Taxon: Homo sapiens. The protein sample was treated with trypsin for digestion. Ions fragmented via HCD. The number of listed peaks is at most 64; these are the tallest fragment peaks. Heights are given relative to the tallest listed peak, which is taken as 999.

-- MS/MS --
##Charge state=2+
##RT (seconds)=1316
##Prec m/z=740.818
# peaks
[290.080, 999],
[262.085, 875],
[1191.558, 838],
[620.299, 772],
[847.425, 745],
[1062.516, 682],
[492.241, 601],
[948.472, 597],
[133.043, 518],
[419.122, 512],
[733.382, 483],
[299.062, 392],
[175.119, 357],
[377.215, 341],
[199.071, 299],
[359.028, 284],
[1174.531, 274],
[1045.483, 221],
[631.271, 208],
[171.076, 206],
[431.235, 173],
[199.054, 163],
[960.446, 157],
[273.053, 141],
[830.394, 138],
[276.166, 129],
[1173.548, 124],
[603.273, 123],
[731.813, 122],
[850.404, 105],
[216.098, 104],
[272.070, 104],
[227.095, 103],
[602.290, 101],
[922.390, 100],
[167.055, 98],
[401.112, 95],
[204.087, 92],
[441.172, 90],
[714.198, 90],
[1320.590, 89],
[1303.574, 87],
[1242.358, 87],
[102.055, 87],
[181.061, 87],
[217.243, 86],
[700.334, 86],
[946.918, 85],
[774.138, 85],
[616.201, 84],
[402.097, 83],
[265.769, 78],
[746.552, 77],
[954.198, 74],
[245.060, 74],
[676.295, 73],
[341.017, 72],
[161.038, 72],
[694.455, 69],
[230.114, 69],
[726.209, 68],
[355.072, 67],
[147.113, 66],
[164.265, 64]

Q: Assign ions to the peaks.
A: 175.119 y(1) +R, 276.166 y(2) +T, 377.215 y(3) +T, 492.241 y(4) +D, 620.299 y(5) +Q, 733.382 y(6) +L, 847.425 y(7) +N, 948.472 y(8) +T, 1062.516 y(9) +N, 1191.558 y(10) +E, 1320.590 y(11) +E, 290.080 b(2) +C[+57.0215]E, 419.122 b(3) +E, 602.290 y(5)-H2O, 603.273 y(5)-NH3, 830.394 y(7)-NH3, 1045.483 y(9)-NH3, 1173.548 y(10)-H2O, 1174.531 y(10)-NH3, 1303.574 y(11)-NH3, 272.070 b(2)-H2O, 401.112 b(3)-H2O, 616.201 b(5)-H2O, 133.043 a(1), 262.085 a(2), 731.813 p-H2O^2, 216.098 NT internal, 102.055 imm. E

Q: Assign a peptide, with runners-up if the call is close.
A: C[+57.0215]EENTNLQDTTR - very high, 99%

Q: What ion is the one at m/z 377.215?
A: m/z 377.215 is assigned as y(3), that is, the last 3 residues (TTR), charge 1+.

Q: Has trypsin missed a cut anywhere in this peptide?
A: No missed sites.

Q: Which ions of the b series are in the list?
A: b2 and b3.

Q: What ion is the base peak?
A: What appears at m/z 290.080 is b(2), namely the first 2 residues (CE), charge 1+.